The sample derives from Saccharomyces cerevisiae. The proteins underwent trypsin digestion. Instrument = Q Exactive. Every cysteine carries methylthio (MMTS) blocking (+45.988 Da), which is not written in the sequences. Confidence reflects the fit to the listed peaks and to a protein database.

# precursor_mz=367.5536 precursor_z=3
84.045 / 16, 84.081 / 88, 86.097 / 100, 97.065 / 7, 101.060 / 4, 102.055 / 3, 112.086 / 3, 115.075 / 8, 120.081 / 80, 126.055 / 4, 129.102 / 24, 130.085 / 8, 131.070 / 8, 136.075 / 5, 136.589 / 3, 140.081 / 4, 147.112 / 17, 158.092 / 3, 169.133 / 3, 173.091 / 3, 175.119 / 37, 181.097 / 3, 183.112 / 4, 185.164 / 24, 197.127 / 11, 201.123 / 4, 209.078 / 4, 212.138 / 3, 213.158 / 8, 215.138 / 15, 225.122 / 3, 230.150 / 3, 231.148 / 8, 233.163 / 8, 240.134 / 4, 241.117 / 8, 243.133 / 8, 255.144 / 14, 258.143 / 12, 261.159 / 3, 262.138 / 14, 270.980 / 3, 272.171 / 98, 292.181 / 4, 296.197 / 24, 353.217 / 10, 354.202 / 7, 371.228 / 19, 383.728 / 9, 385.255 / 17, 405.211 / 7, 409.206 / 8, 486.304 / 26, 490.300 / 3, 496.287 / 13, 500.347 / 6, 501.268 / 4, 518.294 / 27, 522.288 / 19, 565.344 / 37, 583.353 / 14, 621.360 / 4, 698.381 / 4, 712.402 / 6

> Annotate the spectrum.
84.045 [immonium E-H2O], 84.081 [immonium K-NH3], 86.097 [immonium L/I], 102.055 [immonium E], 112.086 [immonium R-NH3], 120.081 [immonium F], 136.589 [y_2++], 158.092 [y_1-NH3], 175.119 [y_1], 197.127 [internal TI-H2O], 215.138 [internal TI], 225.122 [internal EI-H2O], 230.150 [a_2], 233.163 [internal IF-CO], 240.134 [b_2-H2O], 241.117 [b_2-NH3], 243.133 [internal EI], 255.144 [y_2-NH3], 258.143 [b_2], 261.159 [internal IF], 272.171 [y_2], 292.181 [y_5++], 353.217 [b_3-H2O], 354.202 [b_3-NH3], 371.228 [b_3], 385.255 [y_3], 486.304 [y_4], 490.300 [a_4], 501.268 [b_4-NH3], 518.294 [b_4], 565.344 [y_5-H2O], 583.353 [y_5], 698.381 [b_6-H2O]

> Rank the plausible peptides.
  KEIFPTIPR (99%)